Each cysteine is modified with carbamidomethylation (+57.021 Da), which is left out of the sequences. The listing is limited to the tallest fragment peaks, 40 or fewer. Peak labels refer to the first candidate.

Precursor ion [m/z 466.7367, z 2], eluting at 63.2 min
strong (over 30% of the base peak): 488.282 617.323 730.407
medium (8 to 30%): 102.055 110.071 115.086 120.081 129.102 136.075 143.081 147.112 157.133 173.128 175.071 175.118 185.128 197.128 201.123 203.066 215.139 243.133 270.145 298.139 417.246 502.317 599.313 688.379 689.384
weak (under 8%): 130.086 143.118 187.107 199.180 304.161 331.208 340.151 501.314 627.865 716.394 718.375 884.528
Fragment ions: y1 +R at 175.118 | y2 +E at 304.161 | y3 +L at 417.246 | y4 +A at 488.282 | y5 +E at 617.323 | y6 +L at 730.407 | b2 +DS at 203.066 | y5-H2O at 599.313 | b3-H2O at 298.139 | a2 at 175.071 | internal AL-CO at 157.133 | internal SL-CO at 173.128 | internal AL at 185.128 | internal SL at 201.123 | internal LE-CO at 215.139 | internal LE at 243.133 | Imm-E at 102.055
Match: DSLEALER
Confidence: very high, 99%
Mods: none
Chemical formula: C38H65N11O16
Calculated mass: 931.4611 Da
Mass error: -2.4 ppm
Cleavages seen: 6 of 7
Measured neutral mass: 931.459 Da

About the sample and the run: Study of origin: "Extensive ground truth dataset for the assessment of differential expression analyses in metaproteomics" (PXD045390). Digestion: trypsin. Spectra from Orbitrap Exploris 480, fragmentation method HCD.